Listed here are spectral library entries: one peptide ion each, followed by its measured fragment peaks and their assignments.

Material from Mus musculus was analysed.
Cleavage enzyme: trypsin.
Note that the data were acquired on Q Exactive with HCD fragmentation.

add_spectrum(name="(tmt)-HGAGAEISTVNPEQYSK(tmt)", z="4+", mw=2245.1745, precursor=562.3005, peak_list=[(101.07, 173, "imm Q"), (102.06, 162, "imm E"), (110.07, 424, "imm H"), (120.08, 71), (136.08, 505, "imm Y"), (173.13, 103, "IS-CO internal"), (175.12, 93), (195.08, 67), (199.11, 268, "PE-CO internal"), (201.12, 86, "IS internal"), (212.10, 78, "NP internal"), (214.12, 67, "VN internal"), (227.10, 279, "PE internal"), (230.17, 631, "cleaved tag"), (247.11, 67), (248.18, 435), (276.66, 224, "b4^2"), (279.13, 115), (312.18, 193, "b5^2"), (355.16, 157, "PEQ internal"), (362.70, 128), (367.23, 112, "b1"), (368.71, 84, "y4-H2O^2"), (376.28, 999, "y1"), (376.70, 963, "b6^2"), (419.24, 66), (433.24, 298, "b7^2"), (463.31, 710, "y2"), (467.75, 343, "b8-H2O^2"), (495.29, 97, "b3"), (509.27, 281), (518.27, 172, "b9-H2O^2"), (552.31, 153, "b4"), (623.35, 221, "b5"), (626.37, 452, "y3"), (737.40, 122, "y4-NH3"), (752.39, 585, "b6"), (754.43, 308, "y4"), (865.47, 185, "b7"), (1035.54, 74, "b9-H2O")])
P(correct): 99%

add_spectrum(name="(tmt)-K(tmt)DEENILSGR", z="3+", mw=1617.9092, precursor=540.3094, peak_list=[(102.06, 147, "imm E"), (110.07, 511), (112.09, 158, "imm R-NH3"), (158.09, 328, "y1-NH3"), (175.12, 488, "y1"), (215.11, 141, "y2-NH3"), (230.17, 931, "cleaved tag"), (248.18, 368), (280.22, 140), (302.15, 140, "y3-NH3"), (315.74, 134), (348.22, 293), (351.73, 657, "b2^2"), (359.21, 176), (376.28, 538), (390.73, 324), (392.72, 130), (416.25, 168, "b3^2"), (432.26, 199, "y4"), (472.30, 142), (475.34, 170), (480.77, 242, "b4^2"), (489.36, 238), (504.96, 546), (505.29, 835), (512.76, 194), (523.80, 236), (534.64, 131, "precursor-NH3^3"), (537.79, 999, "b5^2"), (545.34, 125, "y5"), (580.34, 307), (594.34, 328, "b6^2"), (604.39, 153), (659.38, 170, "y6"), (678.87, 124), (679.38, 152), (679.88, 178), (730.90, 255), (731.40, 608), (917.47, 258, "y8")])
P(correct): 99%